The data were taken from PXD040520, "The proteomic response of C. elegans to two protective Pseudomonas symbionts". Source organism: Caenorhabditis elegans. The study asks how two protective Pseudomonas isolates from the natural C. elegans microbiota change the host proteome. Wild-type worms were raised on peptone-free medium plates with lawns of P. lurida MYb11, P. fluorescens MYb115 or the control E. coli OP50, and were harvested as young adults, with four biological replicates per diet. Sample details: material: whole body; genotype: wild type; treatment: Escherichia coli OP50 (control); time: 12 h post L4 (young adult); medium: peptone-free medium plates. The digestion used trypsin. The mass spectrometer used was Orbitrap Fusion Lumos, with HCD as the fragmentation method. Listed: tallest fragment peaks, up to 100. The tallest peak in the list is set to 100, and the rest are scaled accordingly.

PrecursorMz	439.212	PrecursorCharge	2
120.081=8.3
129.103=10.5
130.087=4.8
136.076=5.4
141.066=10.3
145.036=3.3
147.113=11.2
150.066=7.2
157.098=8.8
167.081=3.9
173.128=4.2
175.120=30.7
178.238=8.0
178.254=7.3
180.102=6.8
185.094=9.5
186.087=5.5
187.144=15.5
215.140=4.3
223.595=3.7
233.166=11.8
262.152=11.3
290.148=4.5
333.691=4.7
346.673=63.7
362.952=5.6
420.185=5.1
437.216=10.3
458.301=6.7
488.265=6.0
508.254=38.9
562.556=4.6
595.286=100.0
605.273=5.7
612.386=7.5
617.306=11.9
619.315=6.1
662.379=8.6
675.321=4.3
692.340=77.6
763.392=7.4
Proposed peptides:
1. GGAPSAFDR | firm
PTMs: none
Elemental formula: C37H56N12O13
Monoisotopic mass: 876.4090 Da
Bonds covered: 6 of 8
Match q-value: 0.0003
Neutral mass: 876.409 Da
Order not fixed by the main ion series: G1-A3
Fragment ions:
175.120: y1
290.148: y2
437.216: y3
508.254: y4
595.286: y5
692.340: y6
346.673: y6 2+
186.087: b3
157.098: internal PS-CO
167.081: internal PS-H2O
185.094: internal PS
120.081: immonium F